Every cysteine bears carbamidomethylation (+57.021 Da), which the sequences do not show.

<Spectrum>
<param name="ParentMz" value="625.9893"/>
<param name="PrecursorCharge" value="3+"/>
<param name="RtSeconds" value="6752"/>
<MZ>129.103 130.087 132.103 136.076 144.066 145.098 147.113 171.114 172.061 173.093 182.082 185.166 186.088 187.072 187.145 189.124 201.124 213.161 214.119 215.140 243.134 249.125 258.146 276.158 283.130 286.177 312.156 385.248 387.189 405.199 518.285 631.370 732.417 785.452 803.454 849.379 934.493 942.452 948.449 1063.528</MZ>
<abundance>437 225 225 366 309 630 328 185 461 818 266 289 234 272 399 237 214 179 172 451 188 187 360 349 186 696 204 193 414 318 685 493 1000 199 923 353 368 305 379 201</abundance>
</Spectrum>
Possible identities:
- TALVNAGGEEMATLLEEK 0.99
Modified residues: none; Formula: C79H134N20O30S; Theoretical neutral mass: 1874.9295 Da; Intensity explained: 76%; Cleavages seen: 12 of 17; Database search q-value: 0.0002; Protein: Lamin (NEMVEDRAFT_v1g170348, A7SGD1); Protein positions: 532-549; Species: Nematostella vectensis; Residues whose order the peaks leave open: T1-A2, N5-E9
Peak assignments:
- 129.103: y1-18
- 130.087: y1-17
- 145.098: a2
- 147.113: y1
- 173.093: b2
- 185.166: LV-28 internal
- 186.088: NA internal
- 187.072: GE internal
- 187.145: TL-28 internal
- 213.161: LV internal
- 214.119: VN internal
- 215.140: TL internal
- 243.134: LE internal
- 258.146: y2-18
- 276.158: y2
- 286.177: b3
- 385.248: b4
- 387.189: y3-18
- 405.199: y3
- 518.285: y4
- 631.370: y5
- 732.417: y6
- 785.452: y7-18
- 803.454: y7
- 934.493: y8
- 942.452: b10
- 1063.528: y9

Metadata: The sample under study is from Nematostella vectensis. Experimental condition: material: whole polyps (3 females pooled); strain: North Carolina population; treatment: control (20 °C, normal conditions). Protease: trypsin. The instrument was Q Exactive, and the fragmentation method was HCD.